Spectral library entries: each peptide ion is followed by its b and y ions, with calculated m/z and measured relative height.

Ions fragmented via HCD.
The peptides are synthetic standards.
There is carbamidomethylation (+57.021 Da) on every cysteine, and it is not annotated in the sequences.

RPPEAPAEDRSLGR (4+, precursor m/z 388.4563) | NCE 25
- 175.119(0.020) <y(1)+>
- 176.111(0.030) <b(3)++>
- 240.632(0.030) <b(4)++>
- 254.161(0.120) <b(2)+>
- 276.150(0.020) <b(5)++>
- 294.682(0.060) <y(5)++>
- 334.177(0.490) <y(9)+++>
- 352.196(0.070) <y(6)++>
- 357.856(0.010) <y(10)+++>
- 416.717(0.110) <y(7)++>
- 433.221(0.010) <y(12)+++>
- 452.236(0.350) <y(8)++>
- 480.257(0.450) <b(4)+>
- 500.762(1.000) <y(9)++>
- 536.281(0.140) <y(10)++>
- 551.294(0.210) <b(5)+>
- 600.802(0.020) <y(11)++>

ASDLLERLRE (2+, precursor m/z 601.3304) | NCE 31
- 148.060(0.360) <y(1)+>
- 159.076(0.050) <b(2)+>
- 274.103(0.180) <b(3)+>
- 304.162(0.030) <y(2)+>
- 351.698(0.020) <y(5)++>
- 387.187(0.130) <b(4)+>
- 408.240(0.030) <y(6)++>
- 417.246(0.060) <y(3)+>
- 464.782(1.000) <y(7)++>
- 500.271(0.050) <b(5)+>
- 522.296(0.100) <y(8)++>
- 527.804(0.300) <b(9)++>
- 565.812(0.050) <y(9)++>
- 573.347(0.060) <y(4)+>
- 629.314(0.050) <b(6)+>
- 785.415(0.030) <b(7)+>

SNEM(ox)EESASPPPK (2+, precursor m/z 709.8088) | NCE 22
- 202.082(0.120) <b(2)+>
- 244.166(0.070) <y(2)+>
- 331.125(0.130) <b(3)+>
- 341.218(0.160) <y(3)+>
- 438.271(1.000) <y(4)+>
- 478.160(0.120) <b(4)+>
- 525.303(0.320) <y(5)+>
- 544.750(0.050) <y(10)++>
- 596.340(0.090) <y(6)+>
- 607.203(0.110) <b(5)+>
- 609.271(0.360) <y(11)++>
- 666.293(0.070) <y(12)++>
- 683.372(0.270) <y(7)+>
- 736.245(0.140) <b(6)+>
- 812.415(0.210) <y(8)+>
- 823.277(0.060) <b(7)+>
- 894.315(0.130) <b(8)+>
- 941.457(0.200) <y(9)+>
- 981.347(0.390) <b(9)+>
- 1078.399(0.040) <b(10)+>
- 1088.493(0.160) <y(10)+>
- 1175.452(0.030) <b(11)+>
- 1217.535(0.060) <y(11)+>

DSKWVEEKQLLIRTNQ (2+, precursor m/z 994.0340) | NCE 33
- 147.076(0.180) <y(1)+>
- 261.119(0.030) <y(2)+>
- 331.161(0.420) <b(3)+>
- 517.241(0.730) <b(4)+>
- 518.268(0.570) <y(4)+>
- 616.309(0.340) <b(5)+>
- 631.352(0.370) <y(5)+>
- 686.383(0.070) <y(11)++>
- 735.917(0.080) <y(12)++>
- 744.436(0.510) <y(6)+>
- 745.352(0.120) <b(6)+>
- 813.454(0.050) <b(13)++>
- 828.957(0.370) <y(13)++>
- 857.520(0.530) <y(7)+>
- 874.394(0.140) <b(7)+>
- 893.005(0.180) <y(14)++>
- 920.999(0.170) <b(15)++>
- 936.521(0.350) <y(15)++>
- 985.579(1.000) <y(8)+>
- 1002.489(0.100) <b(8)+>
- 1113.674(0.560) <y(9)+>
- 1130.548(0.090) <b(9)+>
- 1242.716(0.390) <y(10)+>
- 1356.716(0.050) <b(11)+>
- 1371.759(0.660) <y(11)+>
- 1470.828(0.370) <y(12)+>
- 1656.907(0.070) <y(13)+>

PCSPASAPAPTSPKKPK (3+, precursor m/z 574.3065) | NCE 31
- 147.113(0.090) <y(1)+>
- 244.166(0.254) <y(2)+>
- 258.091(0.612) <b(2)+>
- 299.208(0.045) <y(5)++>
- 342.724(0.045) <y(6)++>
- 345.123(0.388) <b(3)+>
- 372.261(0.075) <y(3)+>
- 393.248(0.045) <y(7)++>
- 441.774(1.000) <y(8)++>
- 477.293(0.030) <y(9)++>
- 513.213(0.119) <b(5)+>
- 525.819(0.463) <y(10)++>
- 561.338(0.075) <y(11)++>
- 597.408(0.224) <y(5)+>
- 600.245(0.149) <b(6)+>
- 604.854(0.090) <y(12)++>
- 640.372(0.134) <y(13)++>
- 671.282(0.791) <b(7)+>
- 684.440(0.194) <y(6)+>
- 688.898(0.702) <y(14)++>
- 732.414(0.507) <y(15)++>
- 739.377(0.060) <b(15)++>
- 785.488(0.179) <y(7)+>
- 812.430(0.164) <y(16)++>
- 839.372(0.164) <b(9)+>
- 882.541(0.896) <y(8)+>
- 953.578(0.149) <y(9)+>
- 1050.631(0.492) <y(10)+>
- 1208.700(0.075) <y(12)+>

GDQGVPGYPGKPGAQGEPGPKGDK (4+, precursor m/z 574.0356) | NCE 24
- 301.114(0.020) <b(3)+>
- 349.695(0.020) <y(7)++>
- 358.136(0.030) <b(4)+>
- 457.204(0.110) <b(5)+>
- 507.267(0.030) <y(16)+++>
- 612.979(1.000) <y(19)+++>
- 619.312(0.020) <y(13)++>
- 646.002(0.020) <y(20)+++>
- 665.009(0.010) <y(21)+++>
- 698.383(0.010) <y(7)+>
- 760.397(0.090) <y(16)++>
- 870.439(0.010) <y(18)++>

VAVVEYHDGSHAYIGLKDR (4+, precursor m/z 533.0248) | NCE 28
- 171.113(0.427) <b(2)+>
- 175.119(0.146) <y(1)+>
- 270.181(0.101) <b(3)+>
- 406.219(0.011) <y(11)+++>
- 418.241(0.022) <y(3)+>
- 432.751(0.011) <y(7)++>
- 468.269(0.056) <y(8)++>
- 490.248(0.056) <y(13)+++>
- 536.799(0.011) <y(9)++>
- 544.602(0.146) <y(14)+++>
- 587.617(0.292) <y(15)+++>
- 608.825(0.101) <y(11)++>
- 620.639(0.832) <y(16)+++>
- 653.662(1.000) <y(17)+++>
- 666.339(0.135) <y(12)++>
- 677.341(0.607) <y(18)+++>
- 701.430(0.135) <y(6)+>
- 734.868(0.180) <y(13)++>
- 771.373(0.101) <b(14)++>
- 816.400(0.236) <y(14)++>
- 864.494(0.112) <y(7)+>
- 880.921(0.326) <y(15)++>
- 930.455(0.146) <y(16)++>
- 935.531(0.022) <y(8)+>

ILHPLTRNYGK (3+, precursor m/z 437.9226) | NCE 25
- 147.113(0.040) <y(1)+>
- 227.175(0.080) <b(2)+>
- 364.234(0.180) <b(3)+>
- 426.240(0.030) <y(7)++>
- 474.767(1.000) <y(8)++>
- 543.296(0.800) <y(9)++>
- 583.327(0.030) <b(10)++>
- 599.838(0.140) <y(10)++>
- 738.389(0.040) <y(6)+>
- 851.473(0.040) <y(7)+>
- 948.526(0.130) <y(8)+>

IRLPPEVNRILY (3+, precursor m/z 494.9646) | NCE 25
- 182.081(0.310) <y(1)+>
- 240.668(0.090) <b(4)++>
- 270.192(0.020) <b(2)+>
- 289.195(0.060) <b(5)++>
- 295.165(0.070) <y(2)+>
- 353.716(0.080) <b(6)++>
- 383.277(0.130) <b(3)+>
- 389.235(0.030) <y(6)++>
- 403.250(0.030) <b(7)++>
- 480.329(0.040) <b(4)+>
- 538.322(0.200) <b(9)++>
- 550.809(0.020) <y(9)++>
- 564.350(0.030) <y(4)+>
- 594.864(0.440) <b(10)++>
- 651.406(1.000) <b(11)++>
- 678.393(0.320) <y(5)+>
- 706.425(0.300) <b(6)+>
- 777.462(0.190) <y(6)+>
- 805.493(0.020) <b(7)+>
- 906.504(0.040) <y(7)+>
- 1003.557(0.020) <y(8)+>

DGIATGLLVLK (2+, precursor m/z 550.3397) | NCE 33
- 147.113(0.120) <y(1)+>
- 173.056(0.100) <b(2)+>
- 260.197(0.200) <y(2)+>
- 286.140(0.630) <b(3)+>
- 357.177(0.110) <b(4)+>
- 359.265(0.170) <y(3)+>
- 372.255(0.010) <y(7)++>
- 458.225(0.030) <b(5)+>
- 472.349(0.090) <y(4)+>
- 585.433(0.040) <y(5)+>
- 628.330(0.010) <b(7)+>
- 642.455(0.310) <y(6)+>
- 743.503(0.490) <y(7)+>
- 814.540(1.000) <y(8)+>
- 927.624(0.020) <y(9)+>

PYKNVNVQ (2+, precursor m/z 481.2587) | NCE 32
- 147.076(1.000) <y(1)+>
- 246.145(0.190) <y(2)+>
- 261.123(0.100) <b(2)+>
- 358.690(0.050) <b(6)++>
- 389.218(0.100) <b(3)+>
- 408.224(0.070) <b(7)++>
- 503.261(0.180) <b(4)+>
- 602.330(0.260) <b(5)+>
- 701.394(0.220) <y(6)+>
- 716.373(0.300) <b(6)+>
- 815.441(0.190) <b(7)+>
- 864.457(0.140) <y(7)+>

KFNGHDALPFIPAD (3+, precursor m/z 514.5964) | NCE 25
- 134.045(0.070) <y(1)+>
- 205.082(0.050) <y(2)+>
- 302.135(1.000) <y(3)+>
- 415.219(0.010) <y(4)+>
- 442.225(0.040) <b(8)++>
- 490.751(0.150) <b(9)++>
- 564.285(0.780) <b(10)++>
- 620.827(0.910) <b(11)++>
- 669.354(0.030) <b(12)++>
- 704.872(0.040) <b(13)++>
- 883.442(0.090) <b(8)+>
- 1127.563(0.090) <b(10)+>

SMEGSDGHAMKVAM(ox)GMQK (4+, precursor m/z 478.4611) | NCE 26
- 147.113(0.133) <y(1)+>
- 219.080(0.533) <b(2)+>
- 348.122(0.100) <b(3)+>
- 390.691(0.067) <y(7)++>
- 435.547(0.167) <y(12)+++>
- 454.738(0.100) <y(8)++>
- 473.890(0.067) <y(13)+++>
- 502.900(0.133) <y(14)+++>
- 520.258(0.133) <y(9)++>
- 521.907(1.000) <y(15)+++>
- 555.777(0.167) <y(10)++>
- 564.922(0.800) <y(16)+++>
- 608.602(0.133) <y(17)+++>
- 610.269(0.500) <y(5)+>
- 624.307(0.167) <y(11)++>
- 652.817(0.133) <y(12)++>
- 681.306(0.600) <y(6)+>
- 710.331(0.133) <y(13)++>
- 753.847(0.133) <y(14)++>
- 780.374(0.167) <y(7)+>
- 782.357(0.300) <y(15)++>